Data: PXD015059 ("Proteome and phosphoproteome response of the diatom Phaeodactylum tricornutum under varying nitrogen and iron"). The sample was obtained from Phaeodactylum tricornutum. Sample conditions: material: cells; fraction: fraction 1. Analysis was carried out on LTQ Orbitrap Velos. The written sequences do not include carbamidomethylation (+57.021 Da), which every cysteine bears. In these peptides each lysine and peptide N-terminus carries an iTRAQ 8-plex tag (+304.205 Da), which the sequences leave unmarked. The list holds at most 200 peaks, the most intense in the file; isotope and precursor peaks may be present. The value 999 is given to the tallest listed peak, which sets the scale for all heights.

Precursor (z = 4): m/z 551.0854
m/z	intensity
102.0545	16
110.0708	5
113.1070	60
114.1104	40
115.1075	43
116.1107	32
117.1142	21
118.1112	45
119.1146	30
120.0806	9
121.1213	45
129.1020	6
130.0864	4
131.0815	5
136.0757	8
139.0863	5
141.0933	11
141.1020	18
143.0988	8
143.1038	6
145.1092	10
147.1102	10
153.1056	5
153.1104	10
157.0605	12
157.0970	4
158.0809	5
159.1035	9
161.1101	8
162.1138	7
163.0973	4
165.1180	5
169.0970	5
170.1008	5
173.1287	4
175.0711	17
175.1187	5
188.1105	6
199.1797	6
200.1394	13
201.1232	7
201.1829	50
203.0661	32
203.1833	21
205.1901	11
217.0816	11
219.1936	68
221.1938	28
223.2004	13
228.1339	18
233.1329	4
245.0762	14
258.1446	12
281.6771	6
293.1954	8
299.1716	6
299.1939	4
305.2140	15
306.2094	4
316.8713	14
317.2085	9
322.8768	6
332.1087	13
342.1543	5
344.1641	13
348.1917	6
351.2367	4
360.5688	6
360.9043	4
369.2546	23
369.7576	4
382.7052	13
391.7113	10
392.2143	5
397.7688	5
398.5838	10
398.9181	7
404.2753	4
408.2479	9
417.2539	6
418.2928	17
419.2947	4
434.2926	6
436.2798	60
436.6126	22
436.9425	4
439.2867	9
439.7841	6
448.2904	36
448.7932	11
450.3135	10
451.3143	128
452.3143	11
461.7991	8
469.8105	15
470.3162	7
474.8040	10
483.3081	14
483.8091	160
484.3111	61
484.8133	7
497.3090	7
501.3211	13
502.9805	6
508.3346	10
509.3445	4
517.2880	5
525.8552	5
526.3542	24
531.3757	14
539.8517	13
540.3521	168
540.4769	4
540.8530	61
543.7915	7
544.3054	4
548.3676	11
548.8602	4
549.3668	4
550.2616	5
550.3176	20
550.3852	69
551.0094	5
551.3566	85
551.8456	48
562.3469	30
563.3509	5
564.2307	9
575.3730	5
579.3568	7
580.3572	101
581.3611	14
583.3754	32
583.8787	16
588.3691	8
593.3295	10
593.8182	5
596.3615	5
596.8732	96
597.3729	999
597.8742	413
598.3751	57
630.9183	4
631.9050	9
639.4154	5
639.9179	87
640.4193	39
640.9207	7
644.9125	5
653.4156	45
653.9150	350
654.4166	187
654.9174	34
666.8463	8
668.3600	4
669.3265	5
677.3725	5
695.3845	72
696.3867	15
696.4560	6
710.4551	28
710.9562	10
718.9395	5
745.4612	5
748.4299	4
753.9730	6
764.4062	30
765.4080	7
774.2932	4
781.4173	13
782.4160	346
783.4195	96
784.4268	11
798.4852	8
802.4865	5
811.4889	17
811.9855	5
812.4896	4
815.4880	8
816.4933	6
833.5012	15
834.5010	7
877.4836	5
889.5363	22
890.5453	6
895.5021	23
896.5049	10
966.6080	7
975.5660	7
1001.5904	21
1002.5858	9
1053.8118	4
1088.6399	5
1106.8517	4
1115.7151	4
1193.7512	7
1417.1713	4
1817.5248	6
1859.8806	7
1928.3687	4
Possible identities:
1) KGTAINLISDEK (confidence 99%)
Modifications: only the fixed ones
Theoretical neutral mass: 2200.3195 Da
Order not fixed by the main ion series: none
Fragment ions: 102.05 [E immonium] | 113.11 [tag reporter] | 114.11 [tag reporter] | 115.11 [tag reporter] | 116.11 [tag reporter] | 117.11 [tag reporter] | 118.11 [tag reporter] | 119.11 [tag reporter] | 121.12 [tag reporter] | 173.13 [int IS-CO] | 175.07 [int SD-CO] | 200.14 [int IN-CO] | 201.12 [int IS] | 203.07 [int SD] | 217.08 [int DE-CO] | 228.13 [int IN] | 245.08 [int DE] | 281.68 [y2-H2O^2] | 299.17 [int AIN] | 305.21 [tag ion] | 332.11 [int SDE] | 348.19 [y3^2] | 369.25 [b1^2] | 369.76 [b1^2 13C] | 382.71 [y4-H2O^2] | 391.71 [y4^2] | 392.21 [y4^2 13C] | 397.77 [b2^2] | 434.29 [y1-NH3] | 439.29 [b3-H2O^2] | 439.78 [b3-H2O^2 13C] | 448.29 [b3^2] | 448.79 [b3^2 13C] | 451.31 [y1] | 452.31 [y1 13C] | 474.80 [b4-H2O^2] | 483.81 [b4^2] | 484.31 [b4^2 13C] | 484.81 [b4^2 13C2] | 540.35 [b5^2] | 540.85 [b5^2 13C] | 562.35 [y2-H2O] | 563.35 [y2-H2O 13C] | 580.36 [y2] | 581.36 [y2 13C] | 588.37 [b6-H2O^2] | 597.37 [b6^2] | 597.87 [b6^2 13C] | 598.38 [b6^2 13C2] | 644.91 [b7-H2O^2] | 653.92 [b7^2] | 654.42 [b7^2 13C] | 654.92 [b7^2 13C2] | 677.37 [y3-H2O] | 695.38 [y3] | 696.39 [y3 13C] | 710.46 [b8^2] | 710.96 [b8^2 13C] | 745.46 [b9-NH3^2] | 753.97 [b9^2] | 764.41 [y4-H2O] | 765.41 [y4-H2O 13C] | 782.42 [y4] | 783.42 [y4 13C] | 784.43 [y4 13C2] | 802.49 [b10-H2O^2] | 811.49 [b10^2] | 811.99 [b10^2 13C] | 812.49 [b10^2 13C2] | 877.48 [y5-H2O] | 895.50 [y5] | 896.50 [y5 13C] | 966.61 [b4] | 1193.75 [b6]